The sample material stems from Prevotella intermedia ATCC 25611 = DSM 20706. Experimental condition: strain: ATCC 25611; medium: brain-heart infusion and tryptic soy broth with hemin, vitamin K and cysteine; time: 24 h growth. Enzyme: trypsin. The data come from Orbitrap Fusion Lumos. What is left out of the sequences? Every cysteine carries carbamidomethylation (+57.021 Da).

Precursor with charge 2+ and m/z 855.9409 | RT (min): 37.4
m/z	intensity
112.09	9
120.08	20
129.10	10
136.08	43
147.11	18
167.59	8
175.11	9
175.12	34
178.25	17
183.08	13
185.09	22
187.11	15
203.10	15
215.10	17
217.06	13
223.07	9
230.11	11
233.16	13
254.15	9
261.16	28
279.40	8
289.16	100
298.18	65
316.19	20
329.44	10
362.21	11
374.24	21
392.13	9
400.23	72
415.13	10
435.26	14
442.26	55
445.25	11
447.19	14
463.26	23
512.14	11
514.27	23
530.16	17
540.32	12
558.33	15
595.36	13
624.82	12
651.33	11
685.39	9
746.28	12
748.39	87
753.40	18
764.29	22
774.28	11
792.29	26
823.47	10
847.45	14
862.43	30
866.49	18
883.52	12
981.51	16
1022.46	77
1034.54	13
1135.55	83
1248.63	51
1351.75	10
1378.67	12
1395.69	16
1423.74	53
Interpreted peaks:
175.12,y1
400.23,y4
514.27,y5
651.33,y6
748.39,y7
862.43,y8
1022.46,y9
1135.55,y10
1248.63,y11
624.82,y11++
1395.69,y12
203.10,b2
316.19,b3
463.26,b4
1378.67,y12-NH3
185.09,b2-H2O
298.18,b3-H2O
445.25,b4-H2O
558.33,b5-H2O
175.11,a2
435.26,a4
233.16,int. LF-CO
261.16,int. LF
362.21,int. TLF
374.24,int. LFL
112.09,immonium R-NH3
120.08,immonium F
Candidates:
#1 TTLFLLCNPHNPAGR 0.99
Modified residues: only the fixed ones | Molecular formula: C75H119N23O21S | Theoretical neutral mass: 1709.8672 Da | Precursor mass error: +0.1 ppm | Explained intensity: 54% | Bond coverage: 11 of 14 | Neutral mass: 1709.867 Da | Order not shown by the fragments: P12-G14